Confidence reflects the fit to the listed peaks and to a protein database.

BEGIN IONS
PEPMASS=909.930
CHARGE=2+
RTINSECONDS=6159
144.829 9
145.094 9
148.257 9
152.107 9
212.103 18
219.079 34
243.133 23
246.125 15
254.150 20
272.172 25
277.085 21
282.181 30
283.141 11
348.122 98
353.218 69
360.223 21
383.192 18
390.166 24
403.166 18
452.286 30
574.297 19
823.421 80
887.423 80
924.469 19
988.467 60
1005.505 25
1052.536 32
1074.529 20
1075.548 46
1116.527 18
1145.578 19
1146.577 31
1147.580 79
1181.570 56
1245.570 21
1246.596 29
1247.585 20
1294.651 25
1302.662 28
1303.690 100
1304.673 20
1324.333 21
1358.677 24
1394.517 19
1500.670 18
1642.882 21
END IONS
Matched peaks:
| m/z | ion |
|---|---|
| 272.172 | y2 +PR |
| 887.423 | y7 |
| 988.467 | y8 +T |
| 1116.527 | y9 +Q |
| 1245.570 | y10 +E |
| 1358.677 | y11 +L |
| 219.079 | b2 +AM[Oxidation] |
| 348.122 | b3 +E |
| 574.297 | b5 +LL |
| 823.421 | y7-CH4SO |
| 924.469 | y8-CH4SO |
| 1181.570 | y10-CH4SO |
| 1294.651 | y11-CH4SO |
| 283.141 | int(PNA) |
Potential peptides:
#1 AM[Oxidation]ELLEQTPNAWM[Oxidation]PR	confident
Modifications: oxidation on M2 and oxidation on M13; Molecular formula: C78H123N21O25S2; Intensity explained: 40%; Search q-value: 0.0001; Protein: cysteine synthase (Bd1710, Q6MMC6); Organism: Bdellovibrio bacteriovorus; Order not shown by the fragments: A1-M2, P9-M13, P14-R15

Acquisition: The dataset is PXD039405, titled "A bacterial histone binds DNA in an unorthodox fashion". Conditions of this sample: organism: Bdellovibrio bacteriovorus; material: cells; extract: whole cell extract; method: Q Exactive, HCD, 120 min gradient. The digestion used trypsin. The technique used to fragment the peptides was HCD.